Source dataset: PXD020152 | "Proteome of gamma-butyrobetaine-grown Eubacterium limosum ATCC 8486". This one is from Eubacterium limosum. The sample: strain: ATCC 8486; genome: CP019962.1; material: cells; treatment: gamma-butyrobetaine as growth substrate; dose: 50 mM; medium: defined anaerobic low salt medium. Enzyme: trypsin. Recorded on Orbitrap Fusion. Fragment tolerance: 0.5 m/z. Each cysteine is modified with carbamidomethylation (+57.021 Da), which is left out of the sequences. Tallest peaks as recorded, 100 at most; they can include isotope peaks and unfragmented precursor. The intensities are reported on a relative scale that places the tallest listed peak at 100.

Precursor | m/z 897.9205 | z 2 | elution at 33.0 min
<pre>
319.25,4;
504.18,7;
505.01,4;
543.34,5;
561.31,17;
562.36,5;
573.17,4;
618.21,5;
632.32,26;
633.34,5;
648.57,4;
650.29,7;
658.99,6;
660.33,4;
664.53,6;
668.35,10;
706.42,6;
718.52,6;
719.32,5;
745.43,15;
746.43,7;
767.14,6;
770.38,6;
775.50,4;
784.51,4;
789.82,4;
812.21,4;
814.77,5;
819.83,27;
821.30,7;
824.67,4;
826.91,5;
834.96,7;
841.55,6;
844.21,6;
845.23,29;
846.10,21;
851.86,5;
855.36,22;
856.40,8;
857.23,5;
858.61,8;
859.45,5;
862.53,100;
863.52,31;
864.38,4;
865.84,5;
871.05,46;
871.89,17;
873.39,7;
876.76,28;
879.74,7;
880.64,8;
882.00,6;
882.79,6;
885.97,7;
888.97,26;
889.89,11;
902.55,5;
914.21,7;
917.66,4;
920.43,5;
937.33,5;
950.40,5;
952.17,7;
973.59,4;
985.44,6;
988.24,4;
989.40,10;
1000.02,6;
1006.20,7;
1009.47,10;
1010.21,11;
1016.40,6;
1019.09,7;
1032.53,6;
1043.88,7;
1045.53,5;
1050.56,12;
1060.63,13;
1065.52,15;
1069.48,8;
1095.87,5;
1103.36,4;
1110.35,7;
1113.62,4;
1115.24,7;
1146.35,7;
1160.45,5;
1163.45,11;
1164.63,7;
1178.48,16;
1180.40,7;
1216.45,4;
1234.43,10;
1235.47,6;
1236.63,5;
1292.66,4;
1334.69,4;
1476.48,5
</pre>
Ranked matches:
#1 MNTECVAMLLAGGQGSR | very high, 99%
PTMs: only the fixed ones
Molecular formula: C71H123N23O25S3
Calculated mass: 1793.8223 Da
Mass error: +2.3 ppm
Bond coverage: 7 of 16
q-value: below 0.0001
Source protein: Glucose-1-phosphate adenylyltransferase (glgC, A0AAC9QTF4)
Protein's organism: Eubacterium limosum
Precursor neutral mass: 1793.826 Da
Order not shown by the fragments: M1-V6, G13-R17
Peak annotations:
y5	504.18
y6-H2O	543.34
y6	561.31
y6 iso1	562.36
b5-H2O	618.21
y7	632.32
y7 iso1	633.34
y8	745.43
y8 iso1	746.43
y9-NH3	841.55
y9	858.61
y9 iso1	859.45
precursor-H2O++	888.97
b8-NH3	920.43
b8	937.33
y10	989.40
b9-H2O	1032.53
b9	1050.56
y11	1060.63
b10	1163.45
b10 iso1	1164.63
b11	1234.43
b11 iso1	1235.47